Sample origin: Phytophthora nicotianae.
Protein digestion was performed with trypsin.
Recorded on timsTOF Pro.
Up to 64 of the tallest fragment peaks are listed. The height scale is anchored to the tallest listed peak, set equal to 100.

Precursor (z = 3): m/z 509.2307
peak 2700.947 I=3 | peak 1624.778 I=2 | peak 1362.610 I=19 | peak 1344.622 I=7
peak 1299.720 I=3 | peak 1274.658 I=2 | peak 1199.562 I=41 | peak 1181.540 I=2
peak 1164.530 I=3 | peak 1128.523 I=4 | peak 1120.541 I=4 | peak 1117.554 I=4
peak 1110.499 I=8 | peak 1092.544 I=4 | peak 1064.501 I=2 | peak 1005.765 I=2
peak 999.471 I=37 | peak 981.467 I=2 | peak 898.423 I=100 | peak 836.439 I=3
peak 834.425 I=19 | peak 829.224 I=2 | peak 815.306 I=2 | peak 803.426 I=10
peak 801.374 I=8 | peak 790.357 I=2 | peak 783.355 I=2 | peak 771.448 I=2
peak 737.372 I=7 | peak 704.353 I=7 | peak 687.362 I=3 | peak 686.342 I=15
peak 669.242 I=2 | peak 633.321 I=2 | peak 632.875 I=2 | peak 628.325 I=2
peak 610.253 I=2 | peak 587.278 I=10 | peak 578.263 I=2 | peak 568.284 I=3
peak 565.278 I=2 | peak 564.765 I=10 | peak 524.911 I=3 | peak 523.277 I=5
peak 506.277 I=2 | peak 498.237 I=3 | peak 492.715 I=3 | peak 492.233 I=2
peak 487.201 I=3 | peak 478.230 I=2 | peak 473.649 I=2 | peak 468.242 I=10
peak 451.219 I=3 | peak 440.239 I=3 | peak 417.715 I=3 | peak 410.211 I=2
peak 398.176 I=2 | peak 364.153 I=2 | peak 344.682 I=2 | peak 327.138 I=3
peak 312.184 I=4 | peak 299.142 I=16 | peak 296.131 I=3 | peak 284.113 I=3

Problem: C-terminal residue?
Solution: R = arginine.

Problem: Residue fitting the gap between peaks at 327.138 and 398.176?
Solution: The gap amounts to 71.038; the matching residue is alanine (A) at residue mass 71.037.

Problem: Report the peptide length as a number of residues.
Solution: It contains 12 residues.

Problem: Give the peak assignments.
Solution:
312.18	y2 +HR
440.24	y3 +Q
587.28	y4 +M(ox)
686.34	y5 +V
801.37	y6 +D
898.42	y7 +P
999.47	y8 +T
1128.52	y9 +E
564.77	y9²⁺
1199.56	y10 +A
1362.61	y11 +Y
327.14	b2 +YY
398.18	b3 +A
523.28	y4-CH4SO
737.37	y6-CH4SO
783.36	y6-H2O
834.43	y7-CH4SO
981.47	y8-H2O
1110.50	y9-H2O
1181.54	y10-H2O
1344.62	y11-H2O
610.25	b5-H2O
299.14	a2
364.15	int. YAE

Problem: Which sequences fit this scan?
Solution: YYAETPDVM(ox)QHR, 0.99

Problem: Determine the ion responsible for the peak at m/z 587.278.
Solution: The identity of the m/z 587.278 peak is y4: the last 4 residues (MQHR), charge 1+.